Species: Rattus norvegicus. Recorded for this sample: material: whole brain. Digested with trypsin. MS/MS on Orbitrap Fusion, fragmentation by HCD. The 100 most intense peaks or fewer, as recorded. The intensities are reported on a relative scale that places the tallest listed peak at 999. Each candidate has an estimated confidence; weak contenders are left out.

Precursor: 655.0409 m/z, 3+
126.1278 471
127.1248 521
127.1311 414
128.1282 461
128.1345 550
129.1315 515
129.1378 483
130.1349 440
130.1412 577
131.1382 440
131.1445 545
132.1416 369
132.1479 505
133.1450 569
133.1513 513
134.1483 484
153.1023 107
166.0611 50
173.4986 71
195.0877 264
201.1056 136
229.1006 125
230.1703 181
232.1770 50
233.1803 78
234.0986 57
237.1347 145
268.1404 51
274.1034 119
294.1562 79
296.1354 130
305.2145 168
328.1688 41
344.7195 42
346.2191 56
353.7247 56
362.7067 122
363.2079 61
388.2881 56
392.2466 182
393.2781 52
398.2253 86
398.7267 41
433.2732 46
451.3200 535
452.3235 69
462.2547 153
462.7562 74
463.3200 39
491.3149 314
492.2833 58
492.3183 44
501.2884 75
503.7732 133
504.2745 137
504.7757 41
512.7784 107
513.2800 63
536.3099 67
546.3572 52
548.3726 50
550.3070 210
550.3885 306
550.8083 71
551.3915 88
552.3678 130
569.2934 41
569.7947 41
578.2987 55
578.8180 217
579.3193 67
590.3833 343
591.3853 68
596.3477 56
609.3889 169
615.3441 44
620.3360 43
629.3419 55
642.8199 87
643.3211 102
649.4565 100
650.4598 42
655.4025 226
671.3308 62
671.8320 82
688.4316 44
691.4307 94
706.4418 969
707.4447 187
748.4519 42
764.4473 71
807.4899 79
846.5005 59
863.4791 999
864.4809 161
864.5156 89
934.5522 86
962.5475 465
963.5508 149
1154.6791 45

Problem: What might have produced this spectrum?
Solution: (tmtpro)-SVVTGDVHGTPGTK(tmtpro), near certain

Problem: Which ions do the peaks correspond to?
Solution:
tag reporter: 126.1278
tag reporter: 127.1248
tag reporter: 127.1311
tag reporter: 128.1282
tag reporter: 128.1345
tag reporter: 129.1315
tag reporter: 129.1378
tag reporter: 130.1349
tag reporter: 130.1412
tag reporter: 131.1382
tag reporter: 131.1445
tag reporter: 132.1416
tag reporter: 132.1479
tag reporter: 133.1450
tag reporter: 133.1513
tag reporter: 134.1483
internal-HG: 195.0877
internal-VH: 237.1347
internal-TGD: 274.1034
internal-VHG: 294.1562
internal-HGT: 296.1354
intact tag: 305.2145
y4-H2O++: 344.7195
y4++: 353.7247
b1: 392.2466
y1: 451.3200
y1 isotope: 452.3235
a2: 463.3200
b2: 491.3149
y7-H2O++: 492.2833
b2 isotope: 492.3183
y7++: 501.2884
b8++: 550.3070
b8++ isotope: 550.8083
y2: 552.3678
b9++: 578.8180
b9++ isotope: 579.3193
b3: 590.3833
b3 isotope: 591.3853
y3: 609.3889
b10-H2O++: 620.3360
b10++: 629.3419
y4-H2O: 688.4316
b4: 691.4307
y4: 706.4418
y4 isotope: 707.4447
b5: 748.4519
y5: 807.4899
y6-H2O: 846.5005
b6: 863.4791
b6 isotope: 864.4809
y6: 864.5156
a7: 934.5522
b7: 962.5475
b7 isotope: 963.5508

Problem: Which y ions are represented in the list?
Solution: y1, y2, y3, y4, y5, y6 and y7.

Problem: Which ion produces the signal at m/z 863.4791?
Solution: Peak at m/z 863.4791, assigned b6: the first 6 residues (SVVTGD), charge 1+.

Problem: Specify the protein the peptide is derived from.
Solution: E3 ubiquitin-protein ligase HERC2 (Herc2, A0A0G2JUC9), residues 264 to 277.

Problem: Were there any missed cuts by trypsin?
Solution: It has none.